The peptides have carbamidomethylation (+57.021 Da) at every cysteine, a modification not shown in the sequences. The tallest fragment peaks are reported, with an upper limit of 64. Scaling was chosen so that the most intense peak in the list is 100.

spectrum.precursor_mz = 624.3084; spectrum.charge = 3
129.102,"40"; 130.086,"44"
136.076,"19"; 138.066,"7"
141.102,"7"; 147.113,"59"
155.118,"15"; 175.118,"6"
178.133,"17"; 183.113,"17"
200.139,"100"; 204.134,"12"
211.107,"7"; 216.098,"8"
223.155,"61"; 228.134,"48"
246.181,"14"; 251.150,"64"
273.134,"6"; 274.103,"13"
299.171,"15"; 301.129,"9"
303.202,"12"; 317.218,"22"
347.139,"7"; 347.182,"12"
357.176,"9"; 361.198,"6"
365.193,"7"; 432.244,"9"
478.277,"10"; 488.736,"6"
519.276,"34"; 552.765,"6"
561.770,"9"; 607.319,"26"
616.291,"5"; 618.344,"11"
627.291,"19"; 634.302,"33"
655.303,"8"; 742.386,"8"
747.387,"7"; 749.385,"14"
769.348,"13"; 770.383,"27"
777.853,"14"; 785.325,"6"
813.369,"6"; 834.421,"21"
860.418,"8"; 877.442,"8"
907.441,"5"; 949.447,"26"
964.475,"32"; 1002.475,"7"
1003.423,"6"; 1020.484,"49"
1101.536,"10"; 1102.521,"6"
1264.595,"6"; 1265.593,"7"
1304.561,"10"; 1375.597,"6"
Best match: HLNLEYHSQMVSDAVK, probability 99%
Backbone bonds with an ion: 14 of 15
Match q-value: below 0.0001
Residues whose order the peaks leave open: H1-L2
Peak annotations: 147.113: y1 | 246.181: y2 | 317.218: y3 | 432.244: y4 | 519.276: y5 | 618.344: y6 | 749.385: y7 | 877.442: y8 | 964.475: y9 | 1101.536: y10 | 1264.595: y11 | 251.150: b2 | 365.193: b3 | 478.277: b4 | 607.319: b5 | 770.383: b6 | 907.441: b7 | 561.770: b9^2 | 627.291: b10^2 | 777.853: b13^2 | 813.369: b14^2 | 129.102: y1-H2O | 130.086: y1-NH3 | 860.418: y8-NH3 | 347.182: b3-H2O | 488.736: b8-H2O^2 | 552.765: b9-H2O^2 | 223.155: a2 | 742.386: a6 | 200.139: int(LN-CO) | 216.098: int(SQ) | 228.134: int(LN) | 273.134: int(YH-CO) | 274.103: int(SDA) | 301.129: int(YH) | 347.139: int(SQM) | 357.176: int(NLE) | 136.076: imm(Y) | 1265.593: y11 M+1

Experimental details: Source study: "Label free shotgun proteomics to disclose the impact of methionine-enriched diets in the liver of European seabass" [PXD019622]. Sample source (organism): Dicentrarchus labrax. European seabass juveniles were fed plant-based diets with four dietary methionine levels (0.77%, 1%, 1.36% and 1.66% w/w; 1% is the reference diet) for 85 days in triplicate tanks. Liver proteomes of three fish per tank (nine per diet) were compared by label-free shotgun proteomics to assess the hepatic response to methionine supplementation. The sample: material: liver; time: 85 days of feeding. The protease used was trypsin. The mass spectrometer was Q Exactive.